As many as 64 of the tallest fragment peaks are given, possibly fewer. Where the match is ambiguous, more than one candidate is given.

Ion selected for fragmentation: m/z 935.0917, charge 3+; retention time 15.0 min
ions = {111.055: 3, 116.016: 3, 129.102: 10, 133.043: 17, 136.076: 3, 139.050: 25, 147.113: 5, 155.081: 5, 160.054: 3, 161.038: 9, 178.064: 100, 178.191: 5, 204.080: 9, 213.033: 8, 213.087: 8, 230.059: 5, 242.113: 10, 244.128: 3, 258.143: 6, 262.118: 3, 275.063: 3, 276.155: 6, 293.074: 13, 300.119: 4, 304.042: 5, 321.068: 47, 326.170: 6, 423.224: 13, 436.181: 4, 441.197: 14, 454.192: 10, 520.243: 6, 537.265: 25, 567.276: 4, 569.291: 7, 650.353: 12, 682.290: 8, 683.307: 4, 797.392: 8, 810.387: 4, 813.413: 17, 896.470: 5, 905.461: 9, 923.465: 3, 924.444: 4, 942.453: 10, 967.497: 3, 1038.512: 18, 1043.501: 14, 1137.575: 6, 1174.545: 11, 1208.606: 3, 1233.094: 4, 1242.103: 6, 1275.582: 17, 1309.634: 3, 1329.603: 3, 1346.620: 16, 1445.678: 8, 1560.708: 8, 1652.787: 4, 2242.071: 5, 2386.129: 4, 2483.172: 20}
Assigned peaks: 129.10 (y1-H2O+); 133.04 (a1+); 136.08 (imm. Y); 147.11 (y1+); 155.08 (int PG); 213.09 (int PD); 242.11 (int PGS); 244.13 (int DK); 258.14 (y2-H2O+); 262.12 (int NF); 276.16 (y2+); 293.07 (a2+); 300.12 (int SPD); 321.07 (b2+); 326.17 (int PDI); 423.22 (y3+); 441.20 (int PDID); 454.19 (int PGSPD); 520.24 (y4-NH3+); 537.27 (y4+); 567.28 (int PGSPDI); 569.29 (int PDIDK); 650.35 (y5+); 813.41 (y6+); 924.44 (y7-H2O+); 942.45 (y7+); 1043.50 (y8+); 1174.55 (y9+); 1233.09 (y22-H2O++); 1242.10 (y22++); 1275.58 (y10+); 1329.60 (y11-NH3+); 1346.62 (y11+); 1445.68 (y12+); 1560.71 (y13+); 2242.07 (y19+); 2386.13 (y21+); 2483.17 (y22+)
Putative peptide: C[Carbamidomethyl]C[Carbamidomethyl]PGSPDIDKLDVATMTEYLNFEK
How sure: confident, 99%
Elemental formula: C120H187N29O42S3
Monoisotopic mass: 2802.2551 Da
Precursor error: -0.6 ppm
Share of listed intensity explained: 60%
Bond coverage: 16 of 23

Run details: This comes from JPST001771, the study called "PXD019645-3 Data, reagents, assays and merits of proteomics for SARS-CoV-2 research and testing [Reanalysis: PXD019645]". The sample: material: cells. Enzyme: trypsin. Source instrument: Orbitrap Fusion Lumos.